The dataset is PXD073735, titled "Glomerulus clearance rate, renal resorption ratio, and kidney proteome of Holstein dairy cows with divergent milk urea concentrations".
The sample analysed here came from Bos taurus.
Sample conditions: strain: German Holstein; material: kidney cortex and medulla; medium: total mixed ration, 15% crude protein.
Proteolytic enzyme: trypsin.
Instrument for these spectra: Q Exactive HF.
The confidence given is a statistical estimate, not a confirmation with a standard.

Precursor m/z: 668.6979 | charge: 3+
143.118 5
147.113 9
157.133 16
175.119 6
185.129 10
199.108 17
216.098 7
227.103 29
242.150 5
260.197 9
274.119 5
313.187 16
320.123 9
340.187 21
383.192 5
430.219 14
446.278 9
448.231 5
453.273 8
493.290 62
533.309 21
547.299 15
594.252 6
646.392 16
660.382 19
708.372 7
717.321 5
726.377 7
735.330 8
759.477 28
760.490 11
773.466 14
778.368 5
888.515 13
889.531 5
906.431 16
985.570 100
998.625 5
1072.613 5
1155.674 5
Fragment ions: y1 = 147.113 | a2 = 157.133 | b2 = 185.129 | internal PE-CO = 199.108 | internal SQ = 216.098 | internal PE = 227.103 | internal LQ = 242.150 | y2 = 260.197 | internal SW = 274.119 | b3 = 313.187 | internal IPE = 340.187 | y3 = 446.278 | internal IPEL = 453.273 | y8++ = 493.290 | y4 = 533.309 | y5 = 646.392 | internal PELLSW = 726.377 | y6 = 759.477 | b7 = 778.368 | y7 = 888.515 | b9 = 906.431 | y8 = 985.570 | y10 = 1155.674
Best candidate: ALQYSQSAGIPELLSWLK [90%]; else ALQYSQSAGLPELLSWLK [5%]
Modified residues: none
Formula: C93H146N22O27
Theoretical neutral mass: 2003.0728 Da
Error: -0.5 ppm
Explained intensity: 75%
Bonds covered: 13 of 17
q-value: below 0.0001
Order not shown by the fragments: A1-L2, Y4-S7